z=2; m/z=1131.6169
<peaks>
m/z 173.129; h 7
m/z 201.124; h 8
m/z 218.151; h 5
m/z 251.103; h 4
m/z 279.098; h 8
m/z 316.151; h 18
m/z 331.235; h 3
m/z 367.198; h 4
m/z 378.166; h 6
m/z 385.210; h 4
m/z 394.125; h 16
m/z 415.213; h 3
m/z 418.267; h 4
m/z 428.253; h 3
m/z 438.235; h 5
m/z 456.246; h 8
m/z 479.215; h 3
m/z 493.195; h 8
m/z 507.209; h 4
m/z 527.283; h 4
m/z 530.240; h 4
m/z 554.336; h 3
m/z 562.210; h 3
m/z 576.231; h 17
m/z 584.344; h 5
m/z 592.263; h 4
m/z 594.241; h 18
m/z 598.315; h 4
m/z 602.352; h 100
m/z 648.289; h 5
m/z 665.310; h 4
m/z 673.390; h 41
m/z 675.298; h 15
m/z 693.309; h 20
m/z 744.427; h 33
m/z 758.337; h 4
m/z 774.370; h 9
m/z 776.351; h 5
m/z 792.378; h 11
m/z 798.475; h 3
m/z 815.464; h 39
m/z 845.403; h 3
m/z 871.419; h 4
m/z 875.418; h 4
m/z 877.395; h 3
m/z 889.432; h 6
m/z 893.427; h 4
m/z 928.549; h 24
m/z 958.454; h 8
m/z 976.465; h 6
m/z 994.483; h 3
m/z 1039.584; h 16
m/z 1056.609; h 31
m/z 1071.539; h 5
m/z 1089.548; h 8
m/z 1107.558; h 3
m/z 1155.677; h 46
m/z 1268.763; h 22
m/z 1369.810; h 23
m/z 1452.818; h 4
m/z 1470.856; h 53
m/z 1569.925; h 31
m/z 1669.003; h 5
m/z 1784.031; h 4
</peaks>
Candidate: SLDYDVVTTLVQLAAAPSSLAK, probability 99%
Elemental formula: C101H168N24O34
Monoisotopic mass: 2261.2155 Da
Precursor error: +1.7 ppm
Explained intensity: 88%
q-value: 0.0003
Protein match: Adenylosuccinate lyase (purB, A0ABY3ZEC3)
Residues: 238-259
Observed mass: 2261.219 Da
Labelled peaks: 218.151: y2, 331.235: y3, 418.267: y4, 602.352: y6, 673.390: y7, 744.427: y8, 815.464: y9, 928.549: y10, 1056.609: y11, 1155.677: y12, 1268.763: y13, 1369.810: y14, 1470.856: y15, 1569.925: y16, 1669.003: y17, 1784.031: y18, 201.124: b2, 316.151: b3, 479.215: b4, 594.241: b5, 693.309: b6, 792.378: b7, 893.427: b8, 994.483: b9, 1107.558: b10, 584.344: y6-H2O, 1039.584: y11-NH3, 576.231: b5-H2O, 675.298: b6-H2O, 774.370: b7-H2O, 875.418: b8-H2O, 976.465: b9-H2O, 1089.548: b10-H2O, 173.129: a2, 251.103: int(DY-CO), 279.098: int(DY), 378.166: int(YDV), 385.210: int(PSSL), 394.125: int(DYD), 456.246: int(PSSLA), 493.195: int(DYDV), 507.209: int(LDYD)

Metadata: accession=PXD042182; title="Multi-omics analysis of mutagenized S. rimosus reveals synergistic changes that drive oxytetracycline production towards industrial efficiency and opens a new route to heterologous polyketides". Origin (species): Streptomyces rimosus subsp. rimosus. The sample: material: cells. Enzyme: trypsin. The peptides were measured on Q Exactive HF. Fragment peaks have been charge-reduced to 1+ wherever their charge could be determined.